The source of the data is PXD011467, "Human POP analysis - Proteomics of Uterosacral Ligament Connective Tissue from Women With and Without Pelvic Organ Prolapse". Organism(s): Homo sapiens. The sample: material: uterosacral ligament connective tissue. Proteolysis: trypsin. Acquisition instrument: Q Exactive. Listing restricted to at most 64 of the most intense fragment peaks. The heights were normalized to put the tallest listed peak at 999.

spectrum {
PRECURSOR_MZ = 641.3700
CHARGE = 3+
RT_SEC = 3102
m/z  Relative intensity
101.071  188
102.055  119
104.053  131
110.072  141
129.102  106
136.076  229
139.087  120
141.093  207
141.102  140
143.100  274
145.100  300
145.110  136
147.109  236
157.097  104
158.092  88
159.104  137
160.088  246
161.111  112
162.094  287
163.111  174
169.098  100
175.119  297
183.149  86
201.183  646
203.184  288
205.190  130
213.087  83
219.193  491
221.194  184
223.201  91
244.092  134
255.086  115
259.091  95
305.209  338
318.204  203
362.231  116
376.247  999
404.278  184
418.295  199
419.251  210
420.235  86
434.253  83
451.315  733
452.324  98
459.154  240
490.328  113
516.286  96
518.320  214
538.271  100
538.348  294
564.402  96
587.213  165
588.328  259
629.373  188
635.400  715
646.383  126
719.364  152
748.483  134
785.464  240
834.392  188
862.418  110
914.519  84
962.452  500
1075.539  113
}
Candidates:
- [iTRAQ8plex]-APDMDQLVLPSK[iTRAQ8plex] (confidence 90%)
Elemental formula: C71[13C]14H144N20[15N]2O25S; Precursor error: +4.0 ppm; Bond coverage: 10 of 11; From protein: Mitochondrial amidoxime reducing component 2 (MTARC2, Q969Z3); Taxon: Homo sapiens
Assigned peaks:
Q immonium 101.071
M immonium 104.053
tag ion 305.209
y3²⁺ 318.204
b1 376.247
y1 451.315
int(PDMD) 459.154
y11³⁺ 516.286
y2 538.348
int(PDMDQ) 587.213
b3 588.328
y3 635.400
b4 719.364
y4 748.483
b5 834.392
b6 962.452
b7 1075.539